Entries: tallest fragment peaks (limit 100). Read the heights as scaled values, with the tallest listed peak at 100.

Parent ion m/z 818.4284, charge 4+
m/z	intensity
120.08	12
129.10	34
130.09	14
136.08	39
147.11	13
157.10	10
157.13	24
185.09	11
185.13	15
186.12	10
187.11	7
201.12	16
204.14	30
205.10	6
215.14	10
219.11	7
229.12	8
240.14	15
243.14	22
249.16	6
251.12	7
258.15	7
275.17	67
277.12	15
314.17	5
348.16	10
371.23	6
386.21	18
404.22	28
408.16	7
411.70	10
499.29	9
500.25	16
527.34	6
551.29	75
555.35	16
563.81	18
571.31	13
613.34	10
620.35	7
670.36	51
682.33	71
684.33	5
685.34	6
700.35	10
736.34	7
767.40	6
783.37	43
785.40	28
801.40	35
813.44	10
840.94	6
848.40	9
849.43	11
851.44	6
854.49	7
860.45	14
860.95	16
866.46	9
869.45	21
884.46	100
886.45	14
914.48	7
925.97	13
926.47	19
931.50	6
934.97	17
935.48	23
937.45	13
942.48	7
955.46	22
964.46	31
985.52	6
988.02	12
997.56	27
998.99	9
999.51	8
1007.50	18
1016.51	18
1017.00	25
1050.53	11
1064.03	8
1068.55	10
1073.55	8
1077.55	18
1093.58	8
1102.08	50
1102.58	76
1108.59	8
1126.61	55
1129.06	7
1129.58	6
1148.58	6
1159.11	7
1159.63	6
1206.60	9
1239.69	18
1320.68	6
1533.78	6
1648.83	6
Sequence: AIEKIDDVLELYMGIRDIDLATTMFEAGK 99%
PTMs: none; Monoisotopic mass: 3269.6564 Da; Precursor mass error: +8.6 ppm; Share of listed intensity explained: 67%; Source protein: PDZ domain-containing protein GIPC2 (GIPC2, Q8TF65); Position in protein: 246-274; Measured neutral mass: 3269.684 Da; Order not shown by the fragments: A1-I2, K4-I5, V8-L9, I15-D17, I18-D19, A21-T23
What each peak is:
147.11 y1
204.14 y2
275.17 y3
404.22 y4
551.29 y5
682.33 y6
955.46 y9
1068.55 y10
840.94 y15²⁺
869.45 y16²⁺
934.97 y17²⁺
1016.51 y18²⁺
185.13 b2
314.17 b3
555.35 b5
785.40 b7
997.56 b9
499.29 b9²⁺
1126.61 b10
563.81 b10²⁺
1239.69 b11
620.35 b11²⁺
767.40 b13²⁺
988.02 b17²⁺
1102.08 b19²⁺
999.51 b26³⁺
129.10 y1-H2O
130.09 y1-NH3
186.12 y2-H2O
187.11 y2-NH3
258.15 y3-NH3
386.21 y4-H2O
937.45 y9-H2O
1050.53 y10-H2O
860.45 y16-H2O²⁺
860.95 y16-NH3²⁺
925.97 y17-H2O²⁺
1007.50 y18-H2O²⁺
1064.03 y19-H2O²⁺
1129.06 y20-NH3²⁺
1108.59 b10-H2O
157.13 a2
201.12 internal-ID-CO
215.14 internal-IE-CO
229.12 internal-ID
243.14 internal-IE
277.12 internal-FE
348.16 internal-FEA
371.23 internal-IEK
408.16 internal-MFE
500.25 internal-RDID
120.08 imm F
136.08 imm Y
926.47 y17-H2O²⁺ M+1
935.48 y17²⁺ M+1
1017.00 y18²⁺ M+1
1102.58 b19²⁺ M+1

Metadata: The origin of the sample is Homo sapiens. The digesting enzyme was trypsin. Ions fragmented via HCD.